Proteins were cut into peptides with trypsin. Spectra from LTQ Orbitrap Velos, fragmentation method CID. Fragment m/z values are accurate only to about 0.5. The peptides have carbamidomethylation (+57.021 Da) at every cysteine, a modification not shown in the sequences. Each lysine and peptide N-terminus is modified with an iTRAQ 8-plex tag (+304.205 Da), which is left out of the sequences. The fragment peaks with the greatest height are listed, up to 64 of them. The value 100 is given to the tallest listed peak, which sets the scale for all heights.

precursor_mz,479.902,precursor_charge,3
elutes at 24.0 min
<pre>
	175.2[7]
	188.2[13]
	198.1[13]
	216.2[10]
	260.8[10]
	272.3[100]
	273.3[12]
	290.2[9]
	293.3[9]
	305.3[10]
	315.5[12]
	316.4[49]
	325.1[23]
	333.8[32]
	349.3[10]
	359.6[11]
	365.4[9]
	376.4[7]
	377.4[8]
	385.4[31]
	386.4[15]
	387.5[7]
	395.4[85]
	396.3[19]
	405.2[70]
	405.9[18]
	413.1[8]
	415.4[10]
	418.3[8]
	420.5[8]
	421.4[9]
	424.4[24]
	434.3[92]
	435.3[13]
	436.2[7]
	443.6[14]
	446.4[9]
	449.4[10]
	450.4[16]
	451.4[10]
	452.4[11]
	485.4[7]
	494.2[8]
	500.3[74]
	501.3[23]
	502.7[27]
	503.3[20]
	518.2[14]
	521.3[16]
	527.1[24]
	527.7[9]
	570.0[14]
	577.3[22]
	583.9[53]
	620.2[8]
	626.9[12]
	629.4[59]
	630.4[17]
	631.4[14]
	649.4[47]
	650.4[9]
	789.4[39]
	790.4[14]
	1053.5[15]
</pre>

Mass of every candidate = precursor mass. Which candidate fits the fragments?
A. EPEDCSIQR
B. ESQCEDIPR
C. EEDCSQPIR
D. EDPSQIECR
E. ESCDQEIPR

Answer: B, ESQCEDIPR.

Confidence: confident
Ion assignments: y2 (272.3) | b1 (434.3) | y6++ (395.4) | y4 (500.3) | b4++ (405.2) | y5 (629.4) | b7++ (583.9) | b3 (649.4) | y6 (789.4) | y3 (385.4) | y8++ (502.7) | y4 isotope (501.3) | y5 isotope (630.4) | b2 (521.3) | y7-H2O++ (450.4) | b6 (1053.5) | y6 isotope (790.4) | b1 isotope (435.3) | y5++ (315.5) | b3 isotope (650.4) | y1 (175.2)